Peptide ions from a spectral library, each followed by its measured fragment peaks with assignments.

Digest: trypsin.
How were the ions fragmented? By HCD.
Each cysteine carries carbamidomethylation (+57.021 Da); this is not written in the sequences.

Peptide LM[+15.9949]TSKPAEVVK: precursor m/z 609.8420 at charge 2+
102.055	63	imm E
110.072	277	?
129.066	43	?
129.103	754	y1-H2O
130.086	342	y1-NH3
136.076	310	?
147.113	493	y1
149.045	61	?
157.097	249	?
167.082	47	?
169.097	44	?
169.134	104	?
173.129	269	?
175.119	362	?
180.102	525	?
185.093	217	?
197.129	135	b2-CH4SO
213.087	58	?
216.098	123	?
221.085	158	?
226.154	55	?
227.103	49	?
231.124	44	?
239.096	214	?
239.114	44	?
246.181	184	y2
260.198	43	?
261.127	157	b2
281.052	45	?
285.010	152	?
296.124	49	?
298.140	65	internal PAE
299.062	194	?
322.152	47	?
350.136	44	?
355.070	999	?
397.209	143	internal PAEV
400.986	47	?
408.237	44	?
415.037	50	?
487.256	48	b9++
495.277	135	?
502.225	45	?
534.289	73	?
545.295	56	?
553.300	48	y10++
577.844	58	precursor-CH4SO++
589.294	123	?
591.333	122	?
597.299	44	?
642.383	370	y6
647.376	45	?
758.018	64	?
770.475	61	y7
787.396	126	?
791.382	66	?
825.401	47	?
857.513	71	y8
886.466	44	?
906.400	51	?
958.557	280	y9
973.502	44	b9
1019.491	50	?
1033.528	58	?
Match confidence: 99%

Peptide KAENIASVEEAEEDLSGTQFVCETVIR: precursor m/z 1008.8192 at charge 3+
102.055	107	imm E
127.087	116	?
129.102	165	?
155.082	260	?
175.119	620	y1
200.139	134	b2
201.087	136	internal AE
201.123	119	internal LS
227.103	145	?
243.134	168	?
259.092	148	internal EE
274.187	141	?
284.124	767	?
288.203	340	y2
340.186	176	?
356.108	151	internal EED-H2O
369.213	257	?
374.119	135	internal EED
379.198	124	?
387.272	214	y3
388.231	140	?
397.209	484	?
445.157	144	internal AEED
459.267	234	?
465.272	123	?
482.299	259	?
488.319	328	y4
510.292	166	?
536.269	166	b10++
556.310	267	b5
588.310	120	?
617.364	241	y5
627.347	301	b6
675.341	356	?
714.377	154	b7
777.392	991	y6
804.387	188	y14-NH3++
813.445	463	b8
861.406	989	?
876.462	869	y7
942.493	340	b9
999.950	122	?
1023.530	999	y8
1024.447	107	?
1071.536	299	b10
1142.572	272	b11
1151.588	487	y9
1252.632	260	y10
1258.531	303	?
1271.609	156	b12
1292.630	125	y11-NH3
1309.659	757	y11
1341.572	196	?
1378.671	126	y12-H2O
1379.670	172	y12-NH3
1396.691	643	y12
1405.569	250	?
1442.616	484	?
1470.822	216	?
1506.619	479	?
1515.686	205	b14
1555.699	211	?
1619.694	188	?
1620.710	218	?
Match confidence: 99%

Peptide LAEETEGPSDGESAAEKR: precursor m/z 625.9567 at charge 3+
102.055	161	imm E
110.072	469	?
115.087	50	?
127.087	141	internal GP-CO
129.066	58	?
129.102	414	?
130.087	76	?
136.076	236	?
147.113	148	?
155.082	62	internal GP
157.134	734	a2
173.092	215	internal AE-CO
175.119	464	y1
185.092	83	internal PS
185.129	749	b2
187.072	70	internal EG
196.071	55	?
201.087	221	internal AE
203.103	135	internal ET-CO
213.087	301	internal ET-H2O
214.579	211	?
214.592	999	?
226.082	53	?
226.119	61	?
231.098	264	internal ET
241.082	222	internal EE-H2O
242.114	59	internal GPS
244.093	71	?
258.145	50	internal EK
259.093	154	internal EE
276.167	371	?
285.102	50	?
300.118	57	internal PSD
303.214	335	y2
314.171	135	b3
324.119	87	?
330.130	73	internal AEE
331.185	61	y6++
339.129	52	?
342.130	182	?
357.141	72	internal GPSD
432.258	65	y3
437.220	57	?
468.176	53	?
503.293	200	y4
517.250	57	?
543.204	63	?
564.769	68	y11-H2O++
573.771	252	y11++
574.332	195	y5
602.284	338	y12++
661.362	636	y6
667.304	64	?
687.376	70	?
702.367	87	?
717.324	152	y14++
743.349	82	?
744.345	139	?
847.428	599	y8
962.457	260	y9
1049.485	256	y10
1146.544	291	y11
1203.557	383	y12
1332.608	55	y13
Match confidence: 99%

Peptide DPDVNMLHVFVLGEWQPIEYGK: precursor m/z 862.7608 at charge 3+
110.072	216	imm H
120.081	269	imm F
129.102	247	y1-H2O
136.076	92	imm Y
147.113	182	y1
159.092	426	imm W
169.134	198	?
175.119	168	?
183.149	161	internal PI-CO
185.092	213	a2
190.053	72	?
197.129	408	?
204.134	228	y2
211.144	83	internal PI
213.087	276	b2
214.155	523	?
242.150	233	?
243.134	61	internal IE
298.118	58	?
303.658	242	?
310.213	74	?
315.146	152	internal WQ
328.114	472	b3
340.187	230	internal PIE
367.199	252	y3
427.181	67	b4
438.271	152	?
461.709	159	b8++
478.232	101	y4-H2O
496.238	300	y4
496.326	77	?
511.242	178	b9++
570.781	60	?
594.800	58	?
595.299	81	?
638.397	167	?
706.377	999	y6
751.483	66	?
755.745	161	?
785.347	81	b7
809.392	70	?
817.411	215	y7-NH3
834.433	57	y7
841.448	58	?
852.533	150	?
892.485	79	?
896.494	58	?
922.412	95	b8
953.579	302	?
1002.533	74	?
1019.532	58	?
1020.516	86	y8
1021.486	255	b9
1062.585	59	?
1123.681	237	?
1168.547	167	b10
1206.585	278	y10
1224.728	194	?
1267.615	93	b11
1319.657	88	y11
1336.651	91	?
1418.738	59	y12
1437.717	65	b13
1578.916	71	?
Match confidence: 99%